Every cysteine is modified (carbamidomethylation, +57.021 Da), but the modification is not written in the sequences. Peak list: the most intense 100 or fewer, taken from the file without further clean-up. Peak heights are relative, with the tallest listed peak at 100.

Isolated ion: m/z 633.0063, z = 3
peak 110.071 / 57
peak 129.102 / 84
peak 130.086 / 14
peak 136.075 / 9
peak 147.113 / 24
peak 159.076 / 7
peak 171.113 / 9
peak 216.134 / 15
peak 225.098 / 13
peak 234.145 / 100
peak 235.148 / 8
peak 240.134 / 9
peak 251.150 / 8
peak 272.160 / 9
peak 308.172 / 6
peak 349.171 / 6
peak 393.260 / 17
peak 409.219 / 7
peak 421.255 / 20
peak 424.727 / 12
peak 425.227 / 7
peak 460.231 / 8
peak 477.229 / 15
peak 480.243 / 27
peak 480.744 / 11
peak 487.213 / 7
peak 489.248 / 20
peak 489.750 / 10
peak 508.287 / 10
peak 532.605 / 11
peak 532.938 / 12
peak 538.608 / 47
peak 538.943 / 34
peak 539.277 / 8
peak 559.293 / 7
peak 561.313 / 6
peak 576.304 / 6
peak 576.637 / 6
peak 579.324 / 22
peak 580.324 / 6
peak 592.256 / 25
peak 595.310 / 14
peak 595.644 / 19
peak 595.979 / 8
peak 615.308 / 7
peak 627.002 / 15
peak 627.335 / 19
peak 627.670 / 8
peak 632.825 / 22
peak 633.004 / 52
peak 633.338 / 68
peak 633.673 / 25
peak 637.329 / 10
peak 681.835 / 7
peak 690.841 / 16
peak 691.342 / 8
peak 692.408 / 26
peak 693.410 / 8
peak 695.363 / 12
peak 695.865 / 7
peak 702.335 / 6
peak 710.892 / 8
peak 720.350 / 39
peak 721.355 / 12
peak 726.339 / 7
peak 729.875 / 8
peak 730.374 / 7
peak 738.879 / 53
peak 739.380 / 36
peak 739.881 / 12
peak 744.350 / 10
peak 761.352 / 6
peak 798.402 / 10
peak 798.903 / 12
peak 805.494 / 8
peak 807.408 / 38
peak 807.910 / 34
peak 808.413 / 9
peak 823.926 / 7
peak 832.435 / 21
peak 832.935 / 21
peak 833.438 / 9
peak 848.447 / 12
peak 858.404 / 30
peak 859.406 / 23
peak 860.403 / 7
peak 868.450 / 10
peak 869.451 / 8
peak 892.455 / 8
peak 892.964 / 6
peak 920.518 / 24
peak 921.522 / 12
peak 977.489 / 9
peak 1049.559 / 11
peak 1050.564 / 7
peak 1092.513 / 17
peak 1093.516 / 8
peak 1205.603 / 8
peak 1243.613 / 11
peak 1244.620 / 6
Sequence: LGIHSALLDEKKDQDSK (0.99)
Modifications: none
Formula: C81H137N23O29
Error: +1.0 ppm
Intensity explained: 85%
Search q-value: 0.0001
Protein: Glutaredoxin-related protein 5, mitochondrial (GLRX5, Q86SX6)
Position in protein: 141-157
Observed mass: 1895.997 Da
Stretches of unproven order: none
Explained peaks: {"110.071": "immonium H", "129.102": "y1-H2O+", "130.086": "y1-NH3+", "147.113": "y1+", "159.076": "internal SA", "171.113": "b2+", "216.134": "y2-H2O+", "225.098": "internal HS", "234.145": "y2+", "235.148": "y2+ isotope", "251.150": "internal IH", "272.160": "internal SAL", "308.172": "internal GIH", "349.171": "y3+", "393.260": "a4+", "409.219": "internal IHSA", "421.255": "b4+", "424.727": "y7++", "425.227": "y7++ isotope", "477.229": "y4+", "480.243": "y8-H2O++", "480.744": "y8-H2O++ isotope", "487.213": "internal KDQD", "489.248": "y8++", "489.750": "y8++ isotope", "508.287": "b5+", "538.608": "y14+++", "538.943": "y14+++ isotope", "539.277": "y14+++ 2nd isotope", "561.313": "b6-H2O+", "576.304": "y15+++", "576.637": "y15+++ isotope", "579.324": "b6+", "580.324": "b6+ isotope", "592.256": "y5+", "595.310": "y16+++", "595.644": "y16+++ isotope", "595.979": "y16+++ 2nd isotope", "627.002": "prec-H2O+++", "627.335": "prec-NH3+++", "627.670": "prec-NH3+++ isotope", "633.004": "prec+++", "633.338": "prec+++ isotope", "633.673": "prec+++ 2nd isotope", "692.408": "b7+", "693.410": "b7+ isotope", "695.363": "y12++", "695.865": "y12++ isotope", "702.335": "y6-H2O+", "710.892": "b13++", "720.350": "y6+", "721.355": "y6+ isotope", "729.875": "y13-H2O++", "730.374": "y13-H2O++ isotope", "738.879": "y13++", "739.380": "y13++ isotope", "739.881": "y13++ 2nd isotope", "798.402": "y14-H2O++", "798.903": "y14-NH3++", "805.494": "b8+", "807.408": "y14++", "807.910": "y14++ isotope", "808.413": "y14++ 2nd isotope", "823.926": "b15-NH3++", "832.435": "b15++", "832.935": "b15++ isotope", "833.438": "b15++ 2nd isotope", "848.447": "y7+", "892.455": "y16++", "892.964": "y16++ isotope", "920.518": "b9+", "921.522": "b9+ isotope", "977.489": "y8+", "1049.559": "b10+", "1050.564": "b10+ isotope", "1092.513": "y9+", "1093.516": "y9+ isotope", "1205.603": "y10+"}

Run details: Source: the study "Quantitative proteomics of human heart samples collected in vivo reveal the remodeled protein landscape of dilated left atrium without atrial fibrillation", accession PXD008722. Organism(s): Homo sapiens. Experimental condition: material: right atrium biopsy; clinical group: mitral valve regurgitation; fraction: 2. Protease for the digest: trypsin. Instrument: Q Exactive, HCD.